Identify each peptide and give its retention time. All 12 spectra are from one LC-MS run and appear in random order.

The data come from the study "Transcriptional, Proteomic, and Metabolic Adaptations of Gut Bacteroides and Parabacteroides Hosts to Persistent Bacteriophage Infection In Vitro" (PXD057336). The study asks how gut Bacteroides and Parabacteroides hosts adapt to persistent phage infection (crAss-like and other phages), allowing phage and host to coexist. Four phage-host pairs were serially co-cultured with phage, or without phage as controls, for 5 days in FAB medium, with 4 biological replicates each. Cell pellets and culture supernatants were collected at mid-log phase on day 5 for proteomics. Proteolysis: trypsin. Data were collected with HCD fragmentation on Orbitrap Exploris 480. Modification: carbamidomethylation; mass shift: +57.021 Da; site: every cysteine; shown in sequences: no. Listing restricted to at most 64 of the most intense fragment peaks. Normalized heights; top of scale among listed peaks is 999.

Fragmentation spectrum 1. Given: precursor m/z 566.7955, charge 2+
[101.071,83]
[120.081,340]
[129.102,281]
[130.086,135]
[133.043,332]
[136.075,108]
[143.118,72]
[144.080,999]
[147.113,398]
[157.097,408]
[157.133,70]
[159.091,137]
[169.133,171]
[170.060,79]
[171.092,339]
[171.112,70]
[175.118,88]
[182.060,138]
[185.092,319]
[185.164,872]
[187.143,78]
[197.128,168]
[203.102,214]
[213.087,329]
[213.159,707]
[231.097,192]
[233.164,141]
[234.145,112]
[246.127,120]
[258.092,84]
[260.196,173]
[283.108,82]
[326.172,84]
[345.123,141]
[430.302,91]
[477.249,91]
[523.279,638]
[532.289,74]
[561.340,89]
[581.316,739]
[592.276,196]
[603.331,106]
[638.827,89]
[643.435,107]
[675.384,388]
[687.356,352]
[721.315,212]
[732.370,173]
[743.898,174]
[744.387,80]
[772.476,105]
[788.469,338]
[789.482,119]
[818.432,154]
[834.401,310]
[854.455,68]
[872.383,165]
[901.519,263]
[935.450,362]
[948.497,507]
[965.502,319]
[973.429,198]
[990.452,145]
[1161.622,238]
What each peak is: 147.113 (y1), 260.196 (y2), 430.302 (y4), 561.340 (y5), 675.384 (y6), 788.469 (y7), 948.497 (y8), 523.279 (y9²⁺), 185.092 (b2), 345.123 (b3), 129.102 (y1-H2O), 130.086 (y1-NH3), 157.097 (a2), 133.043 (imm. C(cam))
Candidate peptides:
1. SPCINMGLLK, 99%
Retention time: 68.9 min

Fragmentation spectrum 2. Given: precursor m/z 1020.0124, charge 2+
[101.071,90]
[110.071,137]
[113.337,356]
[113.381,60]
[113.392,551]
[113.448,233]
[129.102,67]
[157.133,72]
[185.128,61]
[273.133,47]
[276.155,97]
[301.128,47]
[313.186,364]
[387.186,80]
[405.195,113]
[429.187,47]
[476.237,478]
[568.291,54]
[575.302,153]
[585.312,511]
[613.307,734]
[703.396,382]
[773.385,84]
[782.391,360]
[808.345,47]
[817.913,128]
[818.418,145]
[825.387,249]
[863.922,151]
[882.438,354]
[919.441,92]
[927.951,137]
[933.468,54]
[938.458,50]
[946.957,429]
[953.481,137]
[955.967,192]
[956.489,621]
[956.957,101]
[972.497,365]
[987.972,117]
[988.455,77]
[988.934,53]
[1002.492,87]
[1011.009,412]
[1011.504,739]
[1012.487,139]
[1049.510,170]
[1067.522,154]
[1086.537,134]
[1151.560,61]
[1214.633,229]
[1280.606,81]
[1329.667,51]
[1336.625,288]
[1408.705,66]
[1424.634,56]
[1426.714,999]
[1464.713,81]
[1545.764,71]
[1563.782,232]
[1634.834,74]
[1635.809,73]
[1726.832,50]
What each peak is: 276.155 (y2), 405.195 (y3), 476.237 (y4), 575.302 (y5), 703.396 (y6), 818.418 (y7), 972.497 (y9), 1086.537 (y10), 1214.633 (y11), 1329.667 (y12), 1426.714 (y13), 1726.832 (y15), 863.922 (y15²⁺), 927.951 (y16²⁺), 185.128 (b2), 313.186 (b3), 613.307 (b5), 825.387 (b7), 953.481 (b8), 1067.522 (b9), 1336.625 (b12), 1464.713 (b13), 1563.782 (b14), 782.391 (b14²⁺), 1634.834 (b15), 817.913 (b15²⁺), 882.438 (b16²⁺), 946.957 (b17²⁺), 129.102 (y1-H2O), 387.186 (y3-H2O), 1408.705 (y13-H2O), 919.441 (y16-NH3²⁺), 1049.510 (b9-H2O), 1545.764 (b14-H2O), 773.385 (b14-H2O²⁺), 157.133 (a2), 585.312 (a5), 1011.009 (parent-H2O²⁺), 1011.504 (parent-NH3²⁺), 273.133 (int YH-CO), 301.128 (int YH), 429.187 (int QYH), 101.071 (imm. Q), 110.071 (imm. H)
Candidate peptides:
1. AIQYHPDKNPGDKVAEEK, 99%
Retention time: 37.0 min

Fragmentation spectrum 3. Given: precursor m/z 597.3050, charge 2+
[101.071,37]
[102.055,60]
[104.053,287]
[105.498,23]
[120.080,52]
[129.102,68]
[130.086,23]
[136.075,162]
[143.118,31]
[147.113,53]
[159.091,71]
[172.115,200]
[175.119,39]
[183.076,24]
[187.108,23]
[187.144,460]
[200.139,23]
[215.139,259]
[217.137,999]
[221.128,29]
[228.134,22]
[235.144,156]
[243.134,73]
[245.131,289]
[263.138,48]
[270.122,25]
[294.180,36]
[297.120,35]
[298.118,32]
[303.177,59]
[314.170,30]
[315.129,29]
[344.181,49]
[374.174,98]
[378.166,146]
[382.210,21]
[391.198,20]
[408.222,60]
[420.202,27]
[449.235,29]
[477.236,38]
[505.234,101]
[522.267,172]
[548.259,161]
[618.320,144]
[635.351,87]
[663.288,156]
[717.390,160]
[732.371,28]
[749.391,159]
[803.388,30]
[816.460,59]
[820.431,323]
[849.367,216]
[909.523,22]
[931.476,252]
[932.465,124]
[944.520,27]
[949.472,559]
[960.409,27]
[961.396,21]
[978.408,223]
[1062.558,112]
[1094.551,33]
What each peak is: 147.113 (y1), 294.180 (y2), 408.222 (y3), 522.267 (y4), 635.351 (y5), 749.391 (y6), 820.431 (y7), 949.472 (y8), 1062.558 (y9), 245.131 (b2), 374.174 (b3), 129.102 (y1-H2O), 130.086 (y1-NH3), 391.198 (y3-NH3), 618.320 (y5-NH3), 732.371 (y6-NH3), 217.137 (a2), 200.139 (int NI-CO), 215.139 (int LE-CO), 228.134 (int NI), 243.134 (int LE), 297.120 (int EAN-H2O), 314.170 (int LEA), 315.129 (int EAN), 102.055 (imm. E), 104.053 (imm. M), 120.080 (imm. F)
Candidate peptides:
1. MLEANINNFK, 99%
Another precursor seems to contribute: VYDVVISDGAR, charge 2, m/z 597.31; its peaks: 175.119 (y1), 263.138 (b2), 303.177 (y3), 378.166 (b3), 477.236 (b4), 505.234 (y5), 717.390 (y7), 816.460 (y8), 1094.551 (y10)
Retention time: 60.7 min

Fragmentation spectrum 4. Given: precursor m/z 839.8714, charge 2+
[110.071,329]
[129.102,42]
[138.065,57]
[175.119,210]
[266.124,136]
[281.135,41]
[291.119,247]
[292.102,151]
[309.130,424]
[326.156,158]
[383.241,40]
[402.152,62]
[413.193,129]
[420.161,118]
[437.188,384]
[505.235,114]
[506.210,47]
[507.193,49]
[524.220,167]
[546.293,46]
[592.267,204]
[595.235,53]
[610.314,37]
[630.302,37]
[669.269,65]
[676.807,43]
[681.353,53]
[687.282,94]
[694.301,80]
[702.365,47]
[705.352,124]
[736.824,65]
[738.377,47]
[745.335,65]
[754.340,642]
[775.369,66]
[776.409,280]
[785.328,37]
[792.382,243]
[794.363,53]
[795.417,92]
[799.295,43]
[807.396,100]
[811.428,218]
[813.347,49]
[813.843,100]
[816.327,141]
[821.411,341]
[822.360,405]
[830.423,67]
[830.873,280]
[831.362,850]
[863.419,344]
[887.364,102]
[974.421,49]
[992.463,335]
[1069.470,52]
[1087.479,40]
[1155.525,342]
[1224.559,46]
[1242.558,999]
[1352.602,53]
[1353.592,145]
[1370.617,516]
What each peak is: 175.119 (y1), 505.235 (y5), 592.267 (y6), 705.352 (y7), 792.382 (y8), 863.419 (y9), 992.463 (y10), 1155.525 (y11), 1242.558 (y12), 1370.617 (y13), 754.340 (y14²⁺), 309.130 (b3), 437.188 (b4), 524.220 (b5), 687.282 (b6), 816.327 (b7), 887.364 (b8), 1087.479 (b10), 1352.602 (y13-H2O), 1353.592 (y13-NH3), 676.807 (y13-H2O²⁺), 745.335 (y14-H2O²⁺), 291.119 (b3-H2O), 292.102 (b3-NH3), 420.161 (b4-NH3), 506.210 (b5-H2O), 507.193 (b5-NH3), 669.269 (b6-H2O), 799.295 (b7-NH3), 1069.470 (b10-H2O), 281.135 (a3), 830.873 (parent-H2O²⁺), 831.362 (parent-NH3²⁺), 266.124 (int HQ), 110.071 (imm. H)
Candidate peptides:
1. GNHQSYEASLSGGTDR, 99%
Retention time: 38.1 min

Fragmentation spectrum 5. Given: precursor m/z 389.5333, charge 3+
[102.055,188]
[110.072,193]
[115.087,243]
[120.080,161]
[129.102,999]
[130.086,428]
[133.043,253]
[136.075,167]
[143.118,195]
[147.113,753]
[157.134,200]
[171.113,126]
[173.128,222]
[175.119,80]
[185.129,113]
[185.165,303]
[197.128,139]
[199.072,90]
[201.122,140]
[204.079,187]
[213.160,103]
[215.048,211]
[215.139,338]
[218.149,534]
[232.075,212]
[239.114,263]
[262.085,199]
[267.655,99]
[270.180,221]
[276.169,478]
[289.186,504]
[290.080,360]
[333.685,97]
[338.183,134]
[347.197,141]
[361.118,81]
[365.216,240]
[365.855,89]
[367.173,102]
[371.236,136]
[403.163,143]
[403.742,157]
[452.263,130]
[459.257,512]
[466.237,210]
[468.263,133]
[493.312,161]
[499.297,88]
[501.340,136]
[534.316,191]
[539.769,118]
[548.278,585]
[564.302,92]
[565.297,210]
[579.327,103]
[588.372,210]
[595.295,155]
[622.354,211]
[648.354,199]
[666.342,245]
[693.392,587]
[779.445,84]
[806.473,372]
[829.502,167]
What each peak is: 147.113 (y1), 218.149 (y2), 365.216 (y3), 493.312 (y4), 622.354 (y5), 693.392 (y6), 347.197 (y6²⁺), 806.473 (y7), 403.742 (y7²⁺), 468.263 (y8²⁺), 548.278 (y9²⁺), 365.855 (y9³⁺), 232.075 (b2), 361.118 (b3), 129.102 (y1-H2O), 130.086 (y1-NH3), 201.122 (y2-NH3), 459.257 (y8-H2O²⁺), 539.769 (y9-NH3²⁺), 204.079 (a2), 403.163 (int CEL), 102.055 (imm. E), 120.080 (imm. F), 133.043 (imm. C(cam))
Candidate peptides:
1. ACELAEKFAK, 99%
Another precursor seems to contribute: VTHQISLVAAK, charge 3, m/z 389.57; its peaks: 289.186 (y3), 338.183 (b3), 466.237 (b4), 501.340 (y5), 579.327 (b5), 588.372 (y6), 779.445 (b7)
Retention time: 44.0 min

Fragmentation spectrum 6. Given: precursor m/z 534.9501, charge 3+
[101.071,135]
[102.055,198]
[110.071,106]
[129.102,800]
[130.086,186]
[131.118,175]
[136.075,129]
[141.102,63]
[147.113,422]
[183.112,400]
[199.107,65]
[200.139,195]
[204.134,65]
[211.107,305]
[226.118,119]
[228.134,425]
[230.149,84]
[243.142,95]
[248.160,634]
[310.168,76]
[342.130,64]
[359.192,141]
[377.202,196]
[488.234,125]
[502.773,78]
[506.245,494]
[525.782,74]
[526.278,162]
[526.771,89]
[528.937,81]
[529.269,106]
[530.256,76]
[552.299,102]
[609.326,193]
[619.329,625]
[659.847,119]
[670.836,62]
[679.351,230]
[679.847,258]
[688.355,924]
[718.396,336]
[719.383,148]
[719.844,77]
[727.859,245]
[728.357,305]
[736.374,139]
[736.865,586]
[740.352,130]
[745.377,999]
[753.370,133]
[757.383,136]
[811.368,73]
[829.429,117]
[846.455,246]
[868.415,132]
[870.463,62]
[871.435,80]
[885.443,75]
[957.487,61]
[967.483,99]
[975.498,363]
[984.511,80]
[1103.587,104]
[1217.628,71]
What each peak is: 147.113 (y1), 248.160 (y2), 377.202 (y3), 506.245 (y4), 619.329 (y5), 310.168 (y5²⁺), 718.396 (y6), 846.455 (y7), 975.498 (y8), 1103.587 (y9), 552.299 (y9²⁺), 1217.628 (y10), 609.326 (y10²⁺), 659.847 (y11²⁺), 688.355 (y12²⁺), 745.377 (y13²⁺), 228.134 (b2), 757.383 (b7), 885.443 (b8), 984.511 (b9), 129.102 (y1-H2O), 130.086 (y1-NH3), 230.149 (y2-H2O), 359.192 (y3-H2O), 488.234 (y4-H2O), 829.429 (y7-NH3), 957.487 (y8-H2O), 679.351 (y12-H2O²⁺), 679.847 (y12-NH3²⁺), 736.374 (y13-H2O²⁺), 736.865 (y13-NH3²⁺), 211.107 (b2-NH3), 740.352 (b7-NH3), 868.415 (b8-NH3), 967.483 (b9-NH3), 200.139 (a2), 529.269 (parent-NH3³⁺), 243.142 (int NK), 101.071 (imm. Q), 102.055 (imm. E)
Candidate peptides:
1. LNGTNKEQVIEETK, 99%
Retention time: 38.2 min

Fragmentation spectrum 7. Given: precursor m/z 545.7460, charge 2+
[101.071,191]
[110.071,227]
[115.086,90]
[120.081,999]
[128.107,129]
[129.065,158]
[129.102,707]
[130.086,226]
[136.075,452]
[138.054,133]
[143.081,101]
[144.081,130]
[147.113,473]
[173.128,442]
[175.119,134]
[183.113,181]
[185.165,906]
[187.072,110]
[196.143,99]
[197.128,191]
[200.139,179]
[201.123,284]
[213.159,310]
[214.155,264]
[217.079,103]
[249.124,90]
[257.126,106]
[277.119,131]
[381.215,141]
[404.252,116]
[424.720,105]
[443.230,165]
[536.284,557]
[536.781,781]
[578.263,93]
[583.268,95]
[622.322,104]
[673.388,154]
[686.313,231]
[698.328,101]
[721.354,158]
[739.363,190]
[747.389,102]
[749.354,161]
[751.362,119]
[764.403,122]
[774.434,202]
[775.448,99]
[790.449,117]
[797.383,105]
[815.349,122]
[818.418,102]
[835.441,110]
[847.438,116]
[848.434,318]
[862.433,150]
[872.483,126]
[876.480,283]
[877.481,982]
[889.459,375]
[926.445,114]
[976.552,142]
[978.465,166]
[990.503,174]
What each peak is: 147.113 (y1), 686.313 (y5), 815.349 (y6), 129.065 (b2), 129.102 (y1-H2O), 130.086 (y1-NH3), 277.119 (y2-NH3), 622.322 (y5-CH4SO), 751.362 (y6-CH4SO), 101.071 (a2), 120.081 (imm. F), 136.075 (imm. Y)
Candidate peptides:
1. GAFETYQM[+15.9949]K, 99%
Retention time: 49.4 min

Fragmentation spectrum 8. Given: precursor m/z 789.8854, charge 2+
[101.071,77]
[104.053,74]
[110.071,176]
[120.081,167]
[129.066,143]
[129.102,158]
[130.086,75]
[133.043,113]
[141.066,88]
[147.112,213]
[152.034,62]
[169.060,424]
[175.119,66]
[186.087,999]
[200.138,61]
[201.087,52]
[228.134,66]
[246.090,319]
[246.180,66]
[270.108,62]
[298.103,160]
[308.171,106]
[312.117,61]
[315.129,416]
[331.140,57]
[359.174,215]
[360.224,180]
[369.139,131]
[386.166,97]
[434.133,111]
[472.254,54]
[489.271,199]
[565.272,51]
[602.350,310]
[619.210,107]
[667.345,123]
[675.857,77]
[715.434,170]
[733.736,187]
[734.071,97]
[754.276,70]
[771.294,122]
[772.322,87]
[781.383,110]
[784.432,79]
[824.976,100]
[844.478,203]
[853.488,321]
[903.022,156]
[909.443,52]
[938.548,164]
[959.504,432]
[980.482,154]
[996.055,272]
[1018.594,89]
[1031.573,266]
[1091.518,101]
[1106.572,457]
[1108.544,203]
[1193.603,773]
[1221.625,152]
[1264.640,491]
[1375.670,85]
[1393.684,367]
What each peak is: 147.112 (y1), 246.180 (y2), 360.224 (y3), 489.271 (y4), 602.350 (y5), 715.434 (y6), 844.478 (y7), 959.504 (y8), 1106.572 (y9), 1193.603 (y10), 1264.640 (y11), 1393.684 (y12), 186.087 (b2), 315.129 (b3), 386.166 (b4), 129.102 (y1-H2O), 130.086 (y1-NH3), 1375.670 (y12-H2O), 169.060 (b2-NH3), 298.103 (b3-NH3), 369.139 (b4-NH3), 201.087 (int EA), 101.071 (imm. Q), 120.081 (imm. F)
Candidate peptides:
1. GQEASFDEILENVK, 99%
Retention time: 85.9 min

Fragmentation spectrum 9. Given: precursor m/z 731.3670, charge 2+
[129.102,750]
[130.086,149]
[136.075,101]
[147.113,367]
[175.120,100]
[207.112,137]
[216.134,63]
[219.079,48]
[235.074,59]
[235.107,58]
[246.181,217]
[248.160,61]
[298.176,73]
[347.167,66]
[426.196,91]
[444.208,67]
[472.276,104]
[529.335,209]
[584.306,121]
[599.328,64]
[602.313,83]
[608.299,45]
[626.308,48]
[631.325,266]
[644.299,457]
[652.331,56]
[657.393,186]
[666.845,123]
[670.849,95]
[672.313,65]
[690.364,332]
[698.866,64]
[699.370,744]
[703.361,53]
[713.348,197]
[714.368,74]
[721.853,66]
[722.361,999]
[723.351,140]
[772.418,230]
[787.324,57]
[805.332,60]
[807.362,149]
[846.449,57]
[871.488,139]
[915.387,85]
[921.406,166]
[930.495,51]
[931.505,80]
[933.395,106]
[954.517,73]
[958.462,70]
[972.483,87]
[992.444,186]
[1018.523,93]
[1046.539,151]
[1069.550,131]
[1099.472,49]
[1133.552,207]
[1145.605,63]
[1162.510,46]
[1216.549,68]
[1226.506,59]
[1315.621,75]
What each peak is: 147.113 (y1), 246.181 (y2), 529.335 (y5), 657.393 (y7), 772.418 (y8), 871.488 (y9), 1018.523 (y10), 1133.552 (y11), 631.325 (y12²⁺), 666.845 (y13²⁺), 444.208 (b4), 805.332 (b7), 933.395 (b9), 1216.549 (b12), 1315.621 (b13), 129.102 (y1-H2O), 130.086 (y1-NH3), 1069.550 (y11-CH4SO), 599.328 (y12-CH4SO²⁺), 426.196 (b4-H2O), 787.324 (b7-H2O), 915.387 (b9-H2O), 1099.472 (b11-H2O), 699.370 (parent-CH4SO²⁺), 722.361 (parent-H2O²⁺)
Candidate peptides:
1. EAKDM[+15.9949]VDGAPSVVK, 99%
Another precursor seems to contribute: AYSM[+15.9949]ANYPAEGDR, charge 2, m/z 730.81; its peaks: 175.120 (y1), 235.107 (b2), 347.167 (y3), 644.299 (y6), 807.362 (y7), 921.406 (y8), 992.444 (y9), 1226.506 (y11)
Retention time: 42.5 min

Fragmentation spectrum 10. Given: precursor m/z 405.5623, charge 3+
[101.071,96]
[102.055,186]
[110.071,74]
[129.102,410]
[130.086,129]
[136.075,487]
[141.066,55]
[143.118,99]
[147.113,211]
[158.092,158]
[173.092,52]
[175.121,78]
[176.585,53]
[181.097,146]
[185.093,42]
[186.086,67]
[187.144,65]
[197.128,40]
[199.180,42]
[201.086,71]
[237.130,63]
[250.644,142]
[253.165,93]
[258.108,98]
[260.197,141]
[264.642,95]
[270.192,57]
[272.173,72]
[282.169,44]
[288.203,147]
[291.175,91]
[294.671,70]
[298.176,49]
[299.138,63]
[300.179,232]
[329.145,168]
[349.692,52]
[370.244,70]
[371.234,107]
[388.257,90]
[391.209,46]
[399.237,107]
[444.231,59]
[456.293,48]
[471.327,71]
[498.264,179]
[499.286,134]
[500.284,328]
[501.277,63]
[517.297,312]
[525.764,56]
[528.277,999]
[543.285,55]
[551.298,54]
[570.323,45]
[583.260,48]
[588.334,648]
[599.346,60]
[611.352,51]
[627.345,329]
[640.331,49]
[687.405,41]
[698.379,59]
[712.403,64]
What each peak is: 147.113 (y1), 260.197 (y2), 388.257 (y3), 517.297 (y4), 588.334 (y5), 294.671 (y5²⁺), 687.405 (y6), 551.298 (y9²⁺), 270.192 (b2), 399.237 (b3), 528.277 (b4), 264.642 (b4²⁺), 627.345 (b5), 698.379 (b6), 349.692 (b6²⁺), 129.102 (y1-H2O), 130.086 (y1-NH3), 370.244 (y3-H2O), 499.286 (y4-H2O), 570.323 (y5-H2O), 253.165 (b2-NH3), 500.284 (a4), 599.346 (a5), 173.092 (int AE-CO), 201.086 (int AE), 258.108 (int EQ), 329.145 (int AEQ), 101.071 (imm. Q), 102.055 (imm. E)
Candidate peptides:
1. LREEVAEQIK, 99%
Retention time: 40.5 min

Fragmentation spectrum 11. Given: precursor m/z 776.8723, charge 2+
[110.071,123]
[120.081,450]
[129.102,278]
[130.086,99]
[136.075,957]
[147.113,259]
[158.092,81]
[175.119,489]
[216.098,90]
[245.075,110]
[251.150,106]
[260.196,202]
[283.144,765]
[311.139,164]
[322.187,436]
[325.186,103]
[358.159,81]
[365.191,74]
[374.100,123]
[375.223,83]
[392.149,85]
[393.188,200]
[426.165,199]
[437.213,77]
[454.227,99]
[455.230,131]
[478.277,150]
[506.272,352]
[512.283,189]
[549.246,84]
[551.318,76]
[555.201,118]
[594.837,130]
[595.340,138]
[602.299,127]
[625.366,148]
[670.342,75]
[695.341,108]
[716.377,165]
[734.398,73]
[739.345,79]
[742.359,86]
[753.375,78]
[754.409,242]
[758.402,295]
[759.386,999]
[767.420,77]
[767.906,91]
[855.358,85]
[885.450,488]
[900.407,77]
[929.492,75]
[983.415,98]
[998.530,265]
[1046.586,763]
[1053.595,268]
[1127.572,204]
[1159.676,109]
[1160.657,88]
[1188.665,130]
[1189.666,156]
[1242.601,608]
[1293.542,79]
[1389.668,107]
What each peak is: 147.113 (y1), 260.196 (y2), 375.223 (y3), 512.283 (y4), 625.366 (y5), 754.409 (y6), 885.450 (y7), 998.530 (y8), 1127.572 (y9), 1242.601 (y10), 1389.668 (y11), 695.341 (y11²⁺), 311.139 (b2), 426.165 (b3), 1293.542 (b10), 129.102 (y1-H2O), 130.086 (y1-NH3), 283.144 (a2), 245.075 (int DE), 251.150 (int LH), 358.159 (int DEL), 110.071 (imm. H), 120.081 (imm. F), 136.075 (imm. Y)
Candidate peptides:
1. YFDELMELHDLK, 99%
Retention time: 83.0 min

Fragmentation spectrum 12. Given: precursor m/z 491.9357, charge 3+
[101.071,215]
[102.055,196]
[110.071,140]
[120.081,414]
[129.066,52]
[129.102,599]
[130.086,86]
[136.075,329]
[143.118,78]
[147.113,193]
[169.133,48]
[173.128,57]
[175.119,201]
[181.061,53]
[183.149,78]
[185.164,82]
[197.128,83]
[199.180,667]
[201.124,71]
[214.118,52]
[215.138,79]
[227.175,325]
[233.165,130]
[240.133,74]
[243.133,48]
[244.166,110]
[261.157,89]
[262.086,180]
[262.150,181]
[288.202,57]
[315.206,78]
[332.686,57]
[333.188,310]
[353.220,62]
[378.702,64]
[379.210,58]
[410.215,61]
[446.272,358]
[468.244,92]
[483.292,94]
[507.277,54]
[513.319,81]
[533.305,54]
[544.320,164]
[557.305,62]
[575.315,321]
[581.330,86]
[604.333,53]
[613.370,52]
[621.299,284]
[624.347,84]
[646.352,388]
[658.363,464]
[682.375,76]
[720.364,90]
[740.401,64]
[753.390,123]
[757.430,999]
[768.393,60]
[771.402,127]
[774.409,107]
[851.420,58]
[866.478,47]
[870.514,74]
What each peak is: 175.119 (y1), 262.150 (y2), 333.188 (y3), 446.272 (y4), 575.315 (y5), 646.352 (y6), 774.409 (y7), 557.305 (y5-H2O), 378.702 (y7-H2O²⁺), 240.133 (b2-H2O), 353.220 (b3-H2O), 468.244 (b4-H2O), 581.330 (b5-H2O), 682.375 (b6-H2O), 102.055 (a1), 101.071 (imm. Q)
Candidate peptides:
1. EKLDLTQAELASR, 99%
Another precursor seems to contribute: LIVNGQAIR, charge 2, m/z 492.30; its peaks: 227.175 (b2), 288.202 (y2), 544.320 (y5), 658.363 (y6), 757.430 (y7), 870.514 (y8)
Retention time: 55.4 min